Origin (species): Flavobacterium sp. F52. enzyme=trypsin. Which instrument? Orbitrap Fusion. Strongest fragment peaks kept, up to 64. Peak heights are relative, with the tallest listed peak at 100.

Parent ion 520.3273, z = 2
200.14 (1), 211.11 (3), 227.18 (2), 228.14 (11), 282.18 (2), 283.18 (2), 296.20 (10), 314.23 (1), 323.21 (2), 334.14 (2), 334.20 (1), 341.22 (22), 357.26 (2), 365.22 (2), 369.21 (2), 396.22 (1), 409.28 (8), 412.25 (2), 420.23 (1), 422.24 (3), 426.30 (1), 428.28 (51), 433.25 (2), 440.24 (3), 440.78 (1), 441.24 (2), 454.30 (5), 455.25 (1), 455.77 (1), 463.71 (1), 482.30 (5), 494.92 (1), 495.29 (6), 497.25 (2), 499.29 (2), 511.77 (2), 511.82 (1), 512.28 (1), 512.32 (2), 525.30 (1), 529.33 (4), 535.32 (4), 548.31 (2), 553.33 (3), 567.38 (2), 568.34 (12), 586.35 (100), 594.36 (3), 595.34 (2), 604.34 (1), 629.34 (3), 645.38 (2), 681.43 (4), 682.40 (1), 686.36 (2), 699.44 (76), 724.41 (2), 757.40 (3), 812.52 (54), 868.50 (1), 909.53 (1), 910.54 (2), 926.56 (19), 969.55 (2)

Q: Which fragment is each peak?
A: y4 428.28, y5 529.33, y6 586.35, y7 699.44, y8 812.52, y9 926.56, b2 228.14, b3 341.22, b4 454.30, y6-18 568.34, y7-18 681.43, y9-17 909.53, b2-17 211.11, b3-18 323.21, b6-18 594.36, b6-17 595.34, a2 200.14, a4 426.30, prec-17(2+) 511.82, int. PLA 282.18, int. LGTP 369.21

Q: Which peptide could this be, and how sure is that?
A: LNLLGTPLAK, probability 99%